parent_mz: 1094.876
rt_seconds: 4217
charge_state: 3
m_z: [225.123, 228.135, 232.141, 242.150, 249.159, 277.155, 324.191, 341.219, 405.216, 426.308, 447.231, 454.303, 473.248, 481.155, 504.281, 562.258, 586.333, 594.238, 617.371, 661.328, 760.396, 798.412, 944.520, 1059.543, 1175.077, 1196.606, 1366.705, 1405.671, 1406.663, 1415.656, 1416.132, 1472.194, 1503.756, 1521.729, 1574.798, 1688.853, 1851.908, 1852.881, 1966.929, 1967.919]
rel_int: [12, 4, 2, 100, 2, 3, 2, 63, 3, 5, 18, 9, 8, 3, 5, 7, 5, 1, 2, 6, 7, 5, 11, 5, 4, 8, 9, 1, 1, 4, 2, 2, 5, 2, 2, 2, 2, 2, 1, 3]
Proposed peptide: IQVIYSDDPATIDYNAHGIHDAIVVDNTGR
Reliability: high, 99%
Elemental formula: C143H220N40O49; Calculated mass: 3281.5953 Da; Explained intensity: 89%; Backbone bonds with an ion: 19 of 29; Neutral mass: 3281.606 Da
Identified fragments:
  232.14 y2
  447.23 y4
  562.26 y5
  661.33 y6
  760.40 y7
  944.52 y9
  1059.54 y10
  1196.61 y11
  1366.71 y13
  1503.76 y14
  1574.80 y15
  1688.85 y16
  1851.91 y17
  1966.93 y18
  1175.08 y22²⁺
  242.15 b2
  341.22 b3
  454.30 b4
  617.37 b5
  1406.66 y26-NH3²⁺
  225.12 b2-NH3
  324.19 b3-NH3
  426.31 a4
  228.14 int QV
  249.16 int IY-CO
  277.16 int IY
  481.16 int YSDD
  504.28 int QVIY

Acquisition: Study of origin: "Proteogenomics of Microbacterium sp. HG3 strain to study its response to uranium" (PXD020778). Species of origin: Microbacterium sp. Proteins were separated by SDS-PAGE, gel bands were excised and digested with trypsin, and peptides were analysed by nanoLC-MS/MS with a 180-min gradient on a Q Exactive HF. Recorded for this sample: strain: HG3. Peptides were generated by digestion with trypsin. Source instrument: Q Exactive HF.